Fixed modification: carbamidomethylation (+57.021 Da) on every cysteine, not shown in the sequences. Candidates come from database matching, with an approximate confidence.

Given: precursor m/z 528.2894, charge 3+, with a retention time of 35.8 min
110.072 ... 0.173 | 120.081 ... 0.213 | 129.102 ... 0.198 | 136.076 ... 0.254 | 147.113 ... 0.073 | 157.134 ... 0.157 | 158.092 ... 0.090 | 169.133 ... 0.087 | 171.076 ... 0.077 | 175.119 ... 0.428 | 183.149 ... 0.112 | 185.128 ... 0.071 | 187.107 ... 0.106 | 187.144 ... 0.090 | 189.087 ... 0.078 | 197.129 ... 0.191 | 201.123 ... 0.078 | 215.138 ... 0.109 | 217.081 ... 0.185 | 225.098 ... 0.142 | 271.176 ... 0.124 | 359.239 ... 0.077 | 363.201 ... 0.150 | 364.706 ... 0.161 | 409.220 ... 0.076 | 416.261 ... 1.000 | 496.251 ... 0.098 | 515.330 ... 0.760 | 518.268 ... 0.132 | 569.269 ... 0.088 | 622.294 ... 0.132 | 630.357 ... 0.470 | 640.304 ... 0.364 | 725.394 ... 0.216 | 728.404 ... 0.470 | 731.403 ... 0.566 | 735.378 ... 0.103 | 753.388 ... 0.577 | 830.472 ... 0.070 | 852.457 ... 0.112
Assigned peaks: imm H (110.072) | a2 (157.134) | y1-NH3 (158.092) | y1 (175.119) | b2 (185.128) | int(TD-CO) (189.087) | int(IS) (201.123) | int(TD) (217.081) | int(SH) (225.098) | y2-NH3 (271.176) | y3 (359.239) | b4 (409.220) | y4 (416.261) | b5 (496.251) | y5 (515.330) | b7-H2O (622.294) | y6 (630.357) | b7 (640.304) | a8 (725.394) | y7 (731.403) | b8-H2O (735.378) | b8 (753.388) | y8 (830.472) | b9 (852.457)
Candidate sequences:
* AISHSSGLVTDVGALR (0.99)
Monoisotopic mass: 1581.8475 Da | Mass error: -0.7 ppm | Bond coverage: 11 of 15 | Protein: Acetyl-coa carboxylase (ACC1, B7G7S4) | Position in protein: 1227-1242 | Protein's organism: Phaeodactylum tricornutum | Residues the ladder does not order: A1-I2, S3-H4, S6-G7, A14-L15

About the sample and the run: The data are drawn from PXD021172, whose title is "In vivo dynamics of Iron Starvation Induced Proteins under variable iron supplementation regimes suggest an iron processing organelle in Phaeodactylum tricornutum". Source species: Phaeodactylum tricornutum. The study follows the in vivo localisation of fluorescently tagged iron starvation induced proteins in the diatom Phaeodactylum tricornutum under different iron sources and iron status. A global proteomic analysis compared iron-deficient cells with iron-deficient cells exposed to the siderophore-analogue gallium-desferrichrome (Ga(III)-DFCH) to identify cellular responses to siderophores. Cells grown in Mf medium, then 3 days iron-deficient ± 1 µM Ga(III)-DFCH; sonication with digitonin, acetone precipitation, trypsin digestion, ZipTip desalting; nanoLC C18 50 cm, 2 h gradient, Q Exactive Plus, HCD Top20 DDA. Experimental condition: material: cells. Digestion enzyme: trypsin. Measured on Q Exactive Plus.